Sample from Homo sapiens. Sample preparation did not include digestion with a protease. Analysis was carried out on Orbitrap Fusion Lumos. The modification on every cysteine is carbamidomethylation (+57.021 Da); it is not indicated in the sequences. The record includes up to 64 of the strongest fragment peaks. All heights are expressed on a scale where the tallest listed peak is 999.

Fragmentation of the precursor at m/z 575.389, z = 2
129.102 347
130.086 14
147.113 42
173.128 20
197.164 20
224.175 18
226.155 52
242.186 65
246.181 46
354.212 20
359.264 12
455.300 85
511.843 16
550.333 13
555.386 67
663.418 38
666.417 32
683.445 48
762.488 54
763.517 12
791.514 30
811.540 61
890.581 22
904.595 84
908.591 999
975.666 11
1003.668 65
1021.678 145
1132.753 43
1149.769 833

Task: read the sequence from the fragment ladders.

The precursor at m/z 575.389, charge 2+, has a neutral mass of 1148.763 Da.

y ions: C-terminus first, starting mass water plus a proton (19.018):
y1 147.113: +128.095 = K
y2 246.181: +99.068 = V
y3 359.264: +113.083 = L/I
y5 555.386: +196.122 = possibly P + V (order not shown)
y6 683.445: +128.059 = Q
y7 811.540: +128.095 = K
y8 908.591: +97.051 = P
y9 1021.678: +113.087 = L/I
End of the y ladder to MH+: 128.09 = K

b-ion series, N-terminus onward, starting at 1.007 (a proton):
b2 242.186: +241.179 = possibly K + L/I (order not shown)
b? 791.514: +549.328 = an unresolved gap
b? 904.595: +113.081 = L/I
b? 1003.668: +99.073 = V
Beyond the last b ion, up to the whole peptide (MH+, less water): 128.09 = K

Sequence with mass gaps: KLPKQ[196.122 Da]LVK. L stands for leucine or isoleucine, which have the same mass.

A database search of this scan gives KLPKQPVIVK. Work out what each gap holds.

The gap of 196.122 is PV, calculated 196.121.
Whole peptide: calculated 1148.765 Da, measured 1148.763.

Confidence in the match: high
Peak labels:
908.59,y8
1149.77,prec
129.10,y1-H2O
1021.68,y9
904.60,b8
555.39,y5
1003.67,b9
242.19,b2
811.54,y7
226.16,int PK
683.45,y6
246.18,y2
147.11,y1
663.42,int PKQPVI
666.42,y6-NH3
791.51,b7
354.21,int PKQ
224.18,b2-H2O
130.09,y1-NH3
550.33,int PKQPV
763.52,a7
359.26,y3
975.67,a9